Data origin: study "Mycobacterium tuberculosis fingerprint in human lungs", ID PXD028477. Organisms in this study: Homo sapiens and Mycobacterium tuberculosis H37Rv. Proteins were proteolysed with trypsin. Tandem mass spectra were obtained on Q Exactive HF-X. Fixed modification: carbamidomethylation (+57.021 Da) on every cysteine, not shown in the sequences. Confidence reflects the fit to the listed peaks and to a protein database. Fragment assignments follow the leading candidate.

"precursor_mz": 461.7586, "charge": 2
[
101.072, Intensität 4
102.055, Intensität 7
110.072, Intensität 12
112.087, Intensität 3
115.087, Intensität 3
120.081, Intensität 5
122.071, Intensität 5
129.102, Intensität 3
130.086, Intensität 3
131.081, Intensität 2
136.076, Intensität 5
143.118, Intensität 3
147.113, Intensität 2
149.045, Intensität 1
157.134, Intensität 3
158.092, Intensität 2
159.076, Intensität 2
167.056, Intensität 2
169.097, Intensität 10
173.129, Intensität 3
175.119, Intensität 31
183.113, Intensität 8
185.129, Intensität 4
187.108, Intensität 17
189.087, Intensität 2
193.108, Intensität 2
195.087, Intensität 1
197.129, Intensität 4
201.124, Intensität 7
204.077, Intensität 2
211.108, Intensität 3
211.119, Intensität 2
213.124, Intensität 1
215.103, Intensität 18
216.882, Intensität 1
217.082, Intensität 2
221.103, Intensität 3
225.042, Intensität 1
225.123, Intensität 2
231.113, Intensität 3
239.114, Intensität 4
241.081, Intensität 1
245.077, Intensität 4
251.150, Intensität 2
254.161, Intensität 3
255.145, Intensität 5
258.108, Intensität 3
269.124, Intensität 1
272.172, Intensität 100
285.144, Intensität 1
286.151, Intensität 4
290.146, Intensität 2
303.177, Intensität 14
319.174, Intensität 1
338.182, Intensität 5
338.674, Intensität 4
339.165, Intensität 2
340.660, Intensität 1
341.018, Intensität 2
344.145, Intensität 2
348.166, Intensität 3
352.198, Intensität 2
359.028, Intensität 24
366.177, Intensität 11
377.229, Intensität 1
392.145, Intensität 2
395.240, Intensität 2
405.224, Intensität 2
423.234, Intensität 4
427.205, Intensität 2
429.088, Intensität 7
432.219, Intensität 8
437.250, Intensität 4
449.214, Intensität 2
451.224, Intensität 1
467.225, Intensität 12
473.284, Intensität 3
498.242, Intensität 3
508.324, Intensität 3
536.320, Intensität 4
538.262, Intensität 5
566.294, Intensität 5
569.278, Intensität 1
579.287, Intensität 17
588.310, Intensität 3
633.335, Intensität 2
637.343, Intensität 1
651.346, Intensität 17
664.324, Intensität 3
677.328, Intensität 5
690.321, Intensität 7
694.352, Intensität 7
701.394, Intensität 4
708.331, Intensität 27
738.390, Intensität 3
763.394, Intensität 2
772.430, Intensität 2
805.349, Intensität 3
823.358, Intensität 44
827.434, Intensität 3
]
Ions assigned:
mz,ion
175.119,y1+ +R
272.172,y2+ +P
637.343,y5+ +HLD
319.174,y5++
738.390,y6+ +T
185.129,b2+ +LA
423.234,b4+ +TH
536.320,b5+ +L
651.346,b6+ +D
158.092,y1-NH3+
254.161,y2-H2O+
255.145,y2-NH3+
633.335,b6-H2O+
157.134,a2+
395.240,a4+
508.324,a5+
352.198,internal-THL
366.177,internal-HLD
467.225,internal-THLD
110.072,imm H
112.087,imm R-NH3
Suggested sequence: LATHLDPR
Reliability: almost certain, 99%
Lower-ranked matches: none
Modifications: none
Calculated mass: 921.5032 Da
Precursor mass error: -0.6 ppm
Bond coverage: 6 of 7
Order taken from the database: L1-A2